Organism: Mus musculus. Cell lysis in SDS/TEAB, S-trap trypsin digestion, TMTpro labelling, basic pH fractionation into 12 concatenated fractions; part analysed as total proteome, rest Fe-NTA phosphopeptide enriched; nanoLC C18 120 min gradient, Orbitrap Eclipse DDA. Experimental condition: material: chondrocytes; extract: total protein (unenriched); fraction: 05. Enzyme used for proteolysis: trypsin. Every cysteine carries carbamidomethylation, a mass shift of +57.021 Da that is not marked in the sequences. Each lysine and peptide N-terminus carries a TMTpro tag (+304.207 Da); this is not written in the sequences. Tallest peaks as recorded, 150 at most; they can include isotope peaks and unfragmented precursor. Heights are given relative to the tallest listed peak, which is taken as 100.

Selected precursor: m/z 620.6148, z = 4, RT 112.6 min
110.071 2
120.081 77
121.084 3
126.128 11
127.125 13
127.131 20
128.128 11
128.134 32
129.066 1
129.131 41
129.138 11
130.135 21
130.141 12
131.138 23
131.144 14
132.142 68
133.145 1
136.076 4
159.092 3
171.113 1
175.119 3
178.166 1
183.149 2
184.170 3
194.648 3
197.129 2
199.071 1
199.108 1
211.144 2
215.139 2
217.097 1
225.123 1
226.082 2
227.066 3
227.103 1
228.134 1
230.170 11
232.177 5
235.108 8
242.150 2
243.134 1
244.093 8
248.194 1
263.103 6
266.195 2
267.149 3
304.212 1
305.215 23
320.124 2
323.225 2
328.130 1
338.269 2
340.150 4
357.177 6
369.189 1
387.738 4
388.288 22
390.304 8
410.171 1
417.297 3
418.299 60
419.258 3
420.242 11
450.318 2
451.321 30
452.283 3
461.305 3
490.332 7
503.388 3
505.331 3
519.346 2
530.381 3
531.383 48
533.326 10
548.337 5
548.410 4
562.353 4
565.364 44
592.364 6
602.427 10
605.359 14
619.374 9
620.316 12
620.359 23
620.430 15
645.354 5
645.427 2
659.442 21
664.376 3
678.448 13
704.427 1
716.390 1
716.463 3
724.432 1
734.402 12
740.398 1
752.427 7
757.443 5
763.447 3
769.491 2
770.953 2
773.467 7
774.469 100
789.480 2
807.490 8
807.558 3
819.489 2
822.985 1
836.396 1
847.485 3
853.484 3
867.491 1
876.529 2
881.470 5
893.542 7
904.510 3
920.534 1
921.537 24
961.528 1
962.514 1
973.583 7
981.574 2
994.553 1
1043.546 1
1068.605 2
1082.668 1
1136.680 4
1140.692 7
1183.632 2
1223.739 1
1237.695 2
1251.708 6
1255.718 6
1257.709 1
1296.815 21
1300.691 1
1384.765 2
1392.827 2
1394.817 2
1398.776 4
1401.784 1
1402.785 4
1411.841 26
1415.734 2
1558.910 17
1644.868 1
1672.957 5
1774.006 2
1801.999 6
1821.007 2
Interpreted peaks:
451.321	y1 +K
565.364	y2 +N
678.448	y3 +L
807.490	y4 +E
1296.815	y6 +GK
1411.841	y7 +N[Deamidated]
1558.910	y8 +F
1821.007	y10 +DF
418.299	b1 +L
531.383	b2 +L
659.442	b3 +Q
774.469	b4 +D
921.537	b5 +F
1068.605	b6 +F
1183.632	b7 +N[Deamidated]
1672.957	b9 +GK
1801.999	b10 +E
548.337	y2-NH3
789.480	y4-H2O
1394.817	y7-NH3
770.953	y8-H2O(2+)
757.443	b4-NH3
904.510	b5-NH3
390.304	a1
503.388	a2
893.542	a5
1774.006	a10
215.139	int EL-CO
225.123	int EL-H2O
228.134	int LN
235.108	int DF-CO
242.150	int LQ
243.134	int EL
244.093	int QD
263.103	int DF
320.124	int FN[Deamidated]G
357.177	int LQD
410.171	int DFF
490.332	int GK
562.353	int KE
605.359	int N[Deamidated]GK
619.374	int GKE
734.402	int N[Deamidated]GKE
752.427	int FN[Deamidated]GK
120.081	immonium F
305.215	cleaved tag
126.128	tag reporter
127.125	tag reporter
127.131	tag reporter
128.128	tag reporter
128.134	tag reporter
129.131	tag reporter
129.138	tag reporter
130.135	tag reporter
130.141	tag reporter
131.138	tag reporter
131.144	tag reporter
132.142	tag reporter
133.145	tag reporter
121.084	immonium F+i
ID: LLQDFFN[Deamidated]GKELNK
Assignment confidence: 99%
Mods: deamidation on N7
Calculated monoisotopic mass: 2478.4304 Da
Precursor neutral mass: 2478.430 Da
Order taken from the database: G8-K9